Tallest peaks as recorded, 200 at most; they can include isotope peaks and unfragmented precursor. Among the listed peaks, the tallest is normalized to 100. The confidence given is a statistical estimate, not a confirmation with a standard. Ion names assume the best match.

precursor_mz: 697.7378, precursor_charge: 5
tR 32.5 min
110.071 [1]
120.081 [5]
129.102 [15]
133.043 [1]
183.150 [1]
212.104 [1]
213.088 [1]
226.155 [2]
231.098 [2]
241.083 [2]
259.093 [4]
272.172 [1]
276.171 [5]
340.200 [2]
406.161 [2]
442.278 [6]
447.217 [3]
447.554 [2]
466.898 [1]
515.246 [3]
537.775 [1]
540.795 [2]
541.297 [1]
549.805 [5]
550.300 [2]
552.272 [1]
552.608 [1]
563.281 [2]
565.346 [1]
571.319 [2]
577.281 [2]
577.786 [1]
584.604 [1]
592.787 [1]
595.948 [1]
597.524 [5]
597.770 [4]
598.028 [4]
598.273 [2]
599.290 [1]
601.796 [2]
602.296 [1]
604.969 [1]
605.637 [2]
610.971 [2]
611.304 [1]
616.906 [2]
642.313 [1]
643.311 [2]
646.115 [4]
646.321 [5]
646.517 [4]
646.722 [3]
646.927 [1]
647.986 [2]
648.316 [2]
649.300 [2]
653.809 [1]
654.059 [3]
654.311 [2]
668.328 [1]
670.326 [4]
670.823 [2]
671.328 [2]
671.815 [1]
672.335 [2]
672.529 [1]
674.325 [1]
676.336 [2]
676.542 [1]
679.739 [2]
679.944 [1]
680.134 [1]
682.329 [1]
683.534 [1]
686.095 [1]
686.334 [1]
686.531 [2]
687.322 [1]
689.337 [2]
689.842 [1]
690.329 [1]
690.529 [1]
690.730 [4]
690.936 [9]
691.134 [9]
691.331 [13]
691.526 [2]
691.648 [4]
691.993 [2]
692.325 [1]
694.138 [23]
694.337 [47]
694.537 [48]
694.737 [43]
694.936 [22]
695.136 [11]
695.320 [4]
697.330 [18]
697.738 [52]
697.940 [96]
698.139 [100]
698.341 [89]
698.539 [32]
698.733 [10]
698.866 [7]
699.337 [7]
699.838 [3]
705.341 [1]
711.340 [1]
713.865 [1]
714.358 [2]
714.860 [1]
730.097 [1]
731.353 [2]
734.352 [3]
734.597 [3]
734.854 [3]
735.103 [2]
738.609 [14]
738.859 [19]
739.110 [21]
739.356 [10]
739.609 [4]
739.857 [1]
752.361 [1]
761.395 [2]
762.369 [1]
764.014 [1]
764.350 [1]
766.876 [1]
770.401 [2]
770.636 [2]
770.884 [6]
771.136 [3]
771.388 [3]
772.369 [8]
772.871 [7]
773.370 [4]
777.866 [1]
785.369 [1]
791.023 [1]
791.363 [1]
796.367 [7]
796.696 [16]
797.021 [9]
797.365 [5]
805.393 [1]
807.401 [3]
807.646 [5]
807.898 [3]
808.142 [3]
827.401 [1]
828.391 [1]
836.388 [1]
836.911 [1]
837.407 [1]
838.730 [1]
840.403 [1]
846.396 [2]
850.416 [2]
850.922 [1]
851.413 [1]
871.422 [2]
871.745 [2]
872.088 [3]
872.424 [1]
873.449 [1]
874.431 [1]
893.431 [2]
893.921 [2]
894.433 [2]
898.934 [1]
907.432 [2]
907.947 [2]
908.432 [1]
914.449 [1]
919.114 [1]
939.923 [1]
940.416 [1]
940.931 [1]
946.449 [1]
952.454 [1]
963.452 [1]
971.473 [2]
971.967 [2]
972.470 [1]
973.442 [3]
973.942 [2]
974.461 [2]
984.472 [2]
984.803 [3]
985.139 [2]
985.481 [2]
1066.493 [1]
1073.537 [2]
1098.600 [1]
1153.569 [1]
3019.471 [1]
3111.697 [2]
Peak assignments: y2 +PR (272.17); y4 +GL (442.28); y5 +E (571.32); y6 +C(+57.02) (731.35); y8 +KD (974.46); y9 +V (1073.54); y10^2 +E (601.80); y11^2 +H (670.33); y11^3 (447.22); y13^2 +FG (772.37); y13^3 (515.25); y14^2 +Q (836.39); y15^2 +N (893.43); y15^3 (595.95); y16^2 +C(+57.02) (973.44); y16^3 (649.30); y19^3 +C(+57.02)AL (764.01); y20^3 +P (796.37); y22^3 +PK (871.42); y25^3 +PNK (984.47); b2 +EE (259.09); b3 +F (406.16); b7 (873.45); b9 +PK (1098.60); b9^2 (549.81); b12^2 +PC(+57.02)A (713.87); b13^2 +L (770.40); b14^2 +C(+57.02) (850.42); b15^2 +N (907.43); b16^2 +Q (971.47); b16^3 (647.99); y10-18^2 (592.79); y12-17^2 (690.33); y14-18^2 (827.40); b2-18 (241.08); b9-18^2 (540.80); b12-17^2 (705.34); b13-18^2 (761.40); b15-17^2 (898.93); a2 (231.10); precursor-18^5 (694.14); precursor-17^5 (694.34); precursor^5 (697.74); KPN internal (340.20); PNKPK internal (565.35); imm. H (110.07); imm. F (120.08); imm. C(cam) (133.04); y11^3 M+1 (447.55); b9-18^2 M+1 (541.30); y10^2 M+1 (602.30); b16^3 M+1 (648.32); y11^2 M+1 (670.82); y11^2 M+2 (671.33); precursor-17^5 M+1 (694.54); precursor-17^5 M+2 (694.74); precursor-17^5 M+3 (694.94); precursor^5 M+1 (697.94); precursor^5 M+2 (698.14); precursor^5 M+3 (698.34); y19^3 M+1 (764.35); y13^2 M+1 (772.87); y13^2 M+2 (773.37); y20^3 M+1 (796.70); b14^2 M+1 (850.92); b16^2 M+1 (971.97); b16^2 M+2 (972.47); y16^2 M+1 (973.94); y25^3 M+1 (984.80); y25^3 M+2 (985.14); y25^3 M+3 (985.48)
Best candidate: EEFKPNKPKPC(+57.02)ALC(+57.02)NQFGHEVKDC(+57.02)EGLPR
Probability: 99%
Close rivals: n/a
Mods: carbamidomethylation on C11, carbamidomethylation on C14 and carbamidomethylation on C24
Monoisotopic mass: 3483.6486 Da
Precursor mass error: +1.2 ppm
Cleavages seen: 19 of 28
Source protein: 5'-3' exoribonuclease 2 (Xrn2, Q9DBR1)
Location: 253-281
Neutral mass: 3483.653 Da

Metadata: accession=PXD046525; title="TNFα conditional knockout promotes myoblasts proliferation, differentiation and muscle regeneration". Species of origin: Mus musculus. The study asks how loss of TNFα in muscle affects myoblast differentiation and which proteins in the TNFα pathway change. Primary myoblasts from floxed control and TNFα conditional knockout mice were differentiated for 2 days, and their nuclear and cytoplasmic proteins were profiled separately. Experimental condition: material: primary myoblasts; genotype: floxed control (Tnf flox); time: 2 days differentiation; extract: nuclear protein fraction. Digestion: trypsin. The instrument in this experiment was Orbitrap Exploris 480; ions were fragmented by HCD.